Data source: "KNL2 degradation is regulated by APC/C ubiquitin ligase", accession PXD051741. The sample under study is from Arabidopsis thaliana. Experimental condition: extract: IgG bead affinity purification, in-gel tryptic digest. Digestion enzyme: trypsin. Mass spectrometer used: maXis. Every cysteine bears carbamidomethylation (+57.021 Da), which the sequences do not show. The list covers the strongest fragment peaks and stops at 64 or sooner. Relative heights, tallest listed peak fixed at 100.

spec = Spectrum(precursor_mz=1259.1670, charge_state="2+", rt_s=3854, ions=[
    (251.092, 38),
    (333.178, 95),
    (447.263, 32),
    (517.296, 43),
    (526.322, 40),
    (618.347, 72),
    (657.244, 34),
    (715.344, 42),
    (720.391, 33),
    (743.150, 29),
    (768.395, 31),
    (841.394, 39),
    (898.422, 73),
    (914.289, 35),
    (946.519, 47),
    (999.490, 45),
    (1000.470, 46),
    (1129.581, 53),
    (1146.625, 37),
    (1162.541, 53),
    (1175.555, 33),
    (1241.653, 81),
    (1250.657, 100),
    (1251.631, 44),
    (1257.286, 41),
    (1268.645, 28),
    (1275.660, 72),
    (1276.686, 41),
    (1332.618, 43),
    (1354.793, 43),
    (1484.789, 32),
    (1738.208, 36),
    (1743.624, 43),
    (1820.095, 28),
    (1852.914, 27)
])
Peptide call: AELLQTLSDATVELSNLTTALGEK
Chance of being right: 90%
Next best: n/a
Molecular formula: C108H185N27O41
Calculated mass: 2516.3221 Da
Precursor error: -1.1 ppm
Intensity explained: 31%
Bonds covered: 7 of 23
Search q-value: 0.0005
Order not fixed by the main ion series: A1-V12, N16-T18, A20-L21, G22-K24
Assigned peaks:
mz,ion
333.18,y3
517.30,y5
618.35,y6
946.52,y9
1146.63,y11
1250.66,parent-NH3^2+
1275.66,y12
1484.79,b14